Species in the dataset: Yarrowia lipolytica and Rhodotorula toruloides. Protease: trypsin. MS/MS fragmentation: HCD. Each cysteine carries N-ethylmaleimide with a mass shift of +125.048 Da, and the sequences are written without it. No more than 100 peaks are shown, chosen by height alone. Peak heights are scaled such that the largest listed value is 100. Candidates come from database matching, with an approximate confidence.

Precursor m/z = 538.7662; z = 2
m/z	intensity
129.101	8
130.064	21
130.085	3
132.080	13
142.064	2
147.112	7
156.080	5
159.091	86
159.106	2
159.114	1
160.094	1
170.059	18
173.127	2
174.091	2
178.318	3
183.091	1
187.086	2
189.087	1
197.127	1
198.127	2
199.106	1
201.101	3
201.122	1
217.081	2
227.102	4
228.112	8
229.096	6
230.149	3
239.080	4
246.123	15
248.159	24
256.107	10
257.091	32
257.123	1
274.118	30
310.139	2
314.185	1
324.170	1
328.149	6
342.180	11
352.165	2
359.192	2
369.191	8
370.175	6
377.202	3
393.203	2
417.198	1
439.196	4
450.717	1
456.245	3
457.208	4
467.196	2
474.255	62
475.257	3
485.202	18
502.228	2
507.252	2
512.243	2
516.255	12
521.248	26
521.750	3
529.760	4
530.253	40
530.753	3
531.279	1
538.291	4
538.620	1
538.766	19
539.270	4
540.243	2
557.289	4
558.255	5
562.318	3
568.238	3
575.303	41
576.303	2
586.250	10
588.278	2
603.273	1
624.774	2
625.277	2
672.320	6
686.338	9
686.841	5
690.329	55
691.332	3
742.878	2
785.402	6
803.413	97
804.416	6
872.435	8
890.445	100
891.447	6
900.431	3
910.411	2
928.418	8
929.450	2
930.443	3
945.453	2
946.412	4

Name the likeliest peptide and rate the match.
1. WSLDTPETK 99%

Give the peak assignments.
129.10: y1-H2O, 130.09: y1-NH3, 147.11: y1, 159.09: imm. W, 160.09: imm. W M+1, 173.13: SL-CO internal, 189.09: DT-CO internal, 199.11: TP internal, 201.12: SL internal, 217.08: DT internal, 227.10: PE internal, 230.15: y2-H2O, 246.12: a2, 248.16: y2, 256.11: b2-H2O, 274.12: b2, 310.14: TPE-H2O internal, 328.15: TPE internal, 359.19: y3-H2O, 369.19: b3-H2O, 377.20: y3, 393.20: y7-H2O++, 417.20: SLDT internal, 456.25: y4-H2O, 474.26: y4, 475.26: y4 M+1, 502.23: b4, 529.76: prec-H2O++, 530.25: prec-NH3++, 530.75: prec-NH3++ M+1, 538.77: prec++, 539.27: prec++ M+1, 557.29: y5-H2O, 575.30: y5, 576.30: y5 M+1, 603.27: b5, 672.32: y6-H2O, 690.33: y6, 691.33: y6 M+1, 785.40: y7-H2O, 803.41: y7, 804.42: y7 M+1, 872.44: y8-H2O, 890.45: y8, 891.45: y8 M+1

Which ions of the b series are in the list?
b2, b4 and b5.